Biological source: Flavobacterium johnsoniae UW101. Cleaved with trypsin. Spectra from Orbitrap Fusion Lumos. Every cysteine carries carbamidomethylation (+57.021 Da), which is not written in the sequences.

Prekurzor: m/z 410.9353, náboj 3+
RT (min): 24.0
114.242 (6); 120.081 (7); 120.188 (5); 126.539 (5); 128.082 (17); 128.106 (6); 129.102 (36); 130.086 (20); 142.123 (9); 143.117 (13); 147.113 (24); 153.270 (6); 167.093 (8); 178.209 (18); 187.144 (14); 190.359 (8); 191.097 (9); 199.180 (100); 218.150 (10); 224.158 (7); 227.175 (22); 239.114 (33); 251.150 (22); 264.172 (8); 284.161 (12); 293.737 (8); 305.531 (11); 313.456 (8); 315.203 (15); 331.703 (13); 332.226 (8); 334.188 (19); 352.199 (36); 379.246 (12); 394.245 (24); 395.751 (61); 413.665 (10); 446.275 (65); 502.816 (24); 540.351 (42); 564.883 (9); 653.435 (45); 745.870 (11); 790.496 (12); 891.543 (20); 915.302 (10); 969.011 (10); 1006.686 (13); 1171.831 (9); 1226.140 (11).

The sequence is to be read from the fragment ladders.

Precursor: m/z 410.9353; charge: 3+; neutral mass: 1229.784 Da.

We read the y series from the C-terminus, starting from water plus a proton (19.018):
y1 147.113: +128.095 = K
y2 218.150: +71.037 = A
y3 315.203: +97.053 = P
y5 540.351: +225.148 = tentatively K + P, order unknown
y6 653.435: +113.084 = L/I
y7 790.496: +137.061 = H
y8 891.543: +101.047 = T
How far from the last y ion to MH+? 339.25 = a gap that this step does not resolve

Combined: <gap 339.25>THL<gap 225.148>PAK. These steps give only the mass of each gap. Each L may be isoleucine.

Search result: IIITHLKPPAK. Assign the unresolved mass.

339.25: III, 339.252 by calculation
225.148: KP, 225.148 by calculation
Total: 1229.786 Da calculated, 1229.784 Da from the precursor.

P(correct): 99%
Interpreted peaks: 147.113 [y1], 218.150 [y2], 315.203 [y3], 540.351 [y5], 653.435 [y6], 790.496 [y7], 395.751 [y7 2+], 891.543 [y8], 446.275 [y8 2+], 502.816 [y9 2+], 227.175 [b2], 129.102 [y1-H2O], 130.086 [y1-NH3], 394.245 [y4-H2O], 199.180 [a2], 239.114 [internal TH], 251.150 [internal HL], 334.188 [internal ITH-H2O], 352.199 [internal ITH], 379.246 [internal HLK]